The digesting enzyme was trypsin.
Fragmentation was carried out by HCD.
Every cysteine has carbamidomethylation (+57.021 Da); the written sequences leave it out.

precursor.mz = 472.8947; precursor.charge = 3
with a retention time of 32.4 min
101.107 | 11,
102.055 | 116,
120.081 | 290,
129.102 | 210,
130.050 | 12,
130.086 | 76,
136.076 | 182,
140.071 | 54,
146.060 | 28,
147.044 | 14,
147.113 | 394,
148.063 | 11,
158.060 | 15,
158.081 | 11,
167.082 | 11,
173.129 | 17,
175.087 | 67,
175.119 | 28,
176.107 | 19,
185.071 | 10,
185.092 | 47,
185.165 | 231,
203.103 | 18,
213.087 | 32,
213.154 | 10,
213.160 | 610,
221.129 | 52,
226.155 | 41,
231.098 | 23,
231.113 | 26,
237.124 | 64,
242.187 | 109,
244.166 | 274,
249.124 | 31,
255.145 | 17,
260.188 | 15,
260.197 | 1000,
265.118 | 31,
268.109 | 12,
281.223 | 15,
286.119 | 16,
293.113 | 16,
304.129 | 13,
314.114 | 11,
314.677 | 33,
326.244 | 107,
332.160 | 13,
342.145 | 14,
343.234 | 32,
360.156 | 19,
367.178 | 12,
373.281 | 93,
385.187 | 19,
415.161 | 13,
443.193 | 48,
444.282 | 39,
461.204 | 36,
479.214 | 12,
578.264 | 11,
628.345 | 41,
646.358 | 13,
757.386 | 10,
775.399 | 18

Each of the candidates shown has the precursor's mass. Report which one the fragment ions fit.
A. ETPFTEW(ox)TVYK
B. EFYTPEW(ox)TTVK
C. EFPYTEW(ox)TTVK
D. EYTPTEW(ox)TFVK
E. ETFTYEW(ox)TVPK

ETFTYEW(ox)TVPK, labeled E.

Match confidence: highly likely
Peak identities: {"101.107": "immonium K", "102.055": "a1", "120.081": "immonium F", "129.102": "y1-H2O", "130.086": "y1-NH3", "136.076": "immonium Y", "147.113": "y1", "203.103": "a2", "213.087": "b2-H2O", "226.155": "y2-H2O", "231.098": "b2", "244.166": "y2", "314.677": "y5-H2O²⁺", "343.234": "y3", "360.156": "b3-H2O", "444.282": "y4", "461.204": "b4-H2O", "479.214": "b4", "628.345": "y5-H2O", "646.358": "y5", "757.386": "y6-H2O", "775.399": "y6"}